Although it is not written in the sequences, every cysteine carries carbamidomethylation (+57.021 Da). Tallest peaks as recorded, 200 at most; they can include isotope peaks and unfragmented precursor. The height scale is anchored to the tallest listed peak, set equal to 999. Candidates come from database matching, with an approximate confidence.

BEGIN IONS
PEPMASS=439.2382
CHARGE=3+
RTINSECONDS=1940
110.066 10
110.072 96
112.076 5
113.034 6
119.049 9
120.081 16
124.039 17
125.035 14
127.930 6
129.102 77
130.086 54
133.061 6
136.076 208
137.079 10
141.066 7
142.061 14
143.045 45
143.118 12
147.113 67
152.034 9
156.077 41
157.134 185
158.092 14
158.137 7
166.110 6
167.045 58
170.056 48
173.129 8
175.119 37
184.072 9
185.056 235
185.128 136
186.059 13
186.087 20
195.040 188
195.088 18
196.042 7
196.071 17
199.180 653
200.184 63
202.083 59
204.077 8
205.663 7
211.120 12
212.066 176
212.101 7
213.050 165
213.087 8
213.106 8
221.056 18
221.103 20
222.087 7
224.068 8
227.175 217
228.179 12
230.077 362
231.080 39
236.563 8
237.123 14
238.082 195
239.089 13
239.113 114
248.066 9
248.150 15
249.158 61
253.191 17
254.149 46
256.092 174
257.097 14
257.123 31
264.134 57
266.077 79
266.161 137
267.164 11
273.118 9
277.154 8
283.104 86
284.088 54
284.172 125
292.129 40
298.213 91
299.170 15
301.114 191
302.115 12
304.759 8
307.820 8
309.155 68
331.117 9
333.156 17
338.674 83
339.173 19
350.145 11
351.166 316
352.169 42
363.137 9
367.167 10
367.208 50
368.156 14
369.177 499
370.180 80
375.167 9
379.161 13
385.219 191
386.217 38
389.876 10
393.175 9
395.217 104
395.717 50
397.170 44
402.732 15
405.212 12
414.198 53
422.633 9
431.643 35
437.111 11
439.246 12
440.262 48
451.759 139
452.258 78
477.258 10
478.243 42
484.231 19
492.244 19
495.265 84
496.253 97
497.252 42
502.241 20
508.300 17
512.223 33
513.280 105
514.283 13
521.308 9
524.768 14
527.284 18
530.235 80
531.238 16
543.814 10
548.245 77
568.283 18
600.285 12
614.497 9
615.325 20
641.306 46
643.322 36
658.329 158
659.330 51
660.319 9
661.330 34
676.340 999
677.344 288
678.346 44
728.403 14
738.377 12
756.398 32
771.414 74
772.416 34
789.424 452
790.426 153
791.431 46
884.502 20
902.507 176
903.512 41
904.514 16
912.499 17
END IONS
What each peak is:
676.340 → y5
199.180 → int II-CO
789.424 → y6
230.077 → b2
677.344 → y5 13C
227.175 → int II
136.076 → immonium Y
385.219 → y3
301.114 → b3
157.134 → int AI-CO
212.066 → b2-H2O
902.507 → y7
213.050 → b2-NH3
658.329 → y5-H2O
790.426 → y6 13C
451.759 → y7^2
266.161 → y2-H2O
185.128 → int AI
284.172 → y2
239.113 → int TH
513.280 → y4
395.217 → y6^2
496.253 → y4-NH3
110.072 → immonium H
298.213 → int AII
283.104 → b3-H2O
495.265 → y4-H2O
338.674 → y5^2
530.235 → int YQTH
452.258 → y7^2 13C
129.102 → y1-H2O
771.414 → y6-H2O
147.113 → y1
200.184 → int II-CO 13C
249.158 → int IY-CO
202.083 → a2
264.134 → int YQ-CO
284.088 → b3-NH3
130.086 → y1-NH3
414.198 → b4
659.330 → y5-H2O 13C
395.717 → y6^2 13C
367.208 → y3-H2O
791.431 → y6 13C2
678.346 → y5 13C2
397.170 → b4-NH3
497.252 → y4-NH3 13C
903.512 → y7 13C
292.129 → int YQ
231.080 → b2 13C
772.416 → y6-H2O 13C
221.103 → int TH-H2O
186.087 → int NA
884.502 → y7-H2O
339.173 → y5^2 13C
527.284 → b5
508.300 → y8^2
904.514 → y7 13C2
531.238 → int YQTH 13C
299.170 → int NAI
158.092 → int NA-CO
514.283 → y4 13C
211.120 → int TH-CO
405.212 → int IYQ
228.179 → int II 13C
302.115 → b3 13C
267.164 → y2-H2O 13C
543.814 → y9^2
137.079 → immonium Y 13C
375.167 → int YQT-H2O
273.118 → a3
393.175 → int YQT
277.154 → int IY
158.137 → int AI-CO 13C
Peptide: DNAIIIYQTHK
Estimated confidence: 0.99
Modified residues: none
Monoisotopic mass: 1314.6932 Da
Precursor mass error: -0.3 ppm
Bonds covered: 9 of 10
Source protein: Ceramide transfer protein (CERT1, Q9Y5P4)
Location: 486-496
Species: Homo sapiens
Measured neutral mass: 1314.693 Da

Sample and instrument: Origin (species): Homo sapiens. Note that fragmentation was by HCD.